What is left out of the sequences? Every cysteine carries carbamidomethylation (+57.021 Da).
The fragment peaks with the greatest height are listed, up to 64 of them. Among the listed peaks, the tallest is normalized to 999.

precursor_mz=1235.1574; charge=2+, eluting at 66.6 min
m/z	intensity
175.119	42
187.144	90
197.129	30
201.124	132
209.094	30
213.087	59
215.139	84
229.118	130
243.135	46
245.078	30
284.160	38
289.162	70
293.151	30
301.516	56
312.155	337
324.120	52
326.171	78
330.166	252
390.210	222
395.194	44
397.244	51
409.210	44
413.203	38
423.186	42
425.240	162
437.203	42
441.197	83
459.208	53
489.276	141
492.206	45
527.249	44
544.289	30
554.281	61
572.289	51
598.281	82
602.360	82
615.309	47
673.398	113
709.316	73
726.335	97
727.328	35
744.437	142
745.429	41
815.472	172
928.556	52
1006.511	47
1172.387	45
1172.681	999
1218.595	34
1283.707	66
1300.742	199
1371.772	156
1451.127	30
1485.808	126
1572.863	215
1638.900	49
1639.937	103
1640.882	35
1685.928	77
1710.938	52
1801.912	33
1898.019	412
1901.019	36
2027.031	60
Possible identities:
1) DLTIEPDLSNAQPFLAAALVTGGR	99%
Modified residues: none | Molecular formula: C109H177N29O36 | Mass error: +3.7 ppm | Intensity explained: 78% | Order not shown by the fragments: D1-L2, P6-D7, P13-F14
Fragment ions: 175.119: y1, 289.162: y3, 390.210: y4, 489.276: y5, 602.360: y6, 673.398: y7, 744.437: y8, 815.472: y9, 928.556: y10, 1172.681: y12, 1300.742: y13, 1371.772: y14, 1485.808: y15, 1572.863: y16, 1685.928: y17, 1898.019: y19, 2027.031: y20, 229.118: b2, 330.166: b3, 572.289: b5, 1283.707: y13-NH3, 312.155: b3-H2O, 425.240: b4-H2O, 554.281: b5-H2O, 201.124: a2, 187.144: int(LT-CO), 197.129: int(LT-H2O), 213.087: int(PD), 215.139: int(LT), 243.135: int(IE), 326.171: int(PDL), 413.203: int(PDLS), 527.249: int(PDLSN), 598.281: int(PDLSNA)

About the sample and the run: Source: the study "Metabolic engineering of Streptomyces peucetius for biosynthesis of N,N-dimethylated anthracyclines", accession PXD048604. The biological source of the sample is Streptomyces peucetius subsp. caesius. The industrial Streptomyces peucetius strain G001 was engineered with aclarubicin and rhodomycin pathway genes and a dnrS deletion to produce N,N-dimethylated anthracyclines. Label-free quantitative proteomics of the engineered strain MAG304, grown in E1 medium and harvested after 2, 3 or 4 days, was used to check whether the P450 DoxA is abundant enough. Digest: trypsin. Fragment spectra were generated by HCD and measured on Q Exactive HF.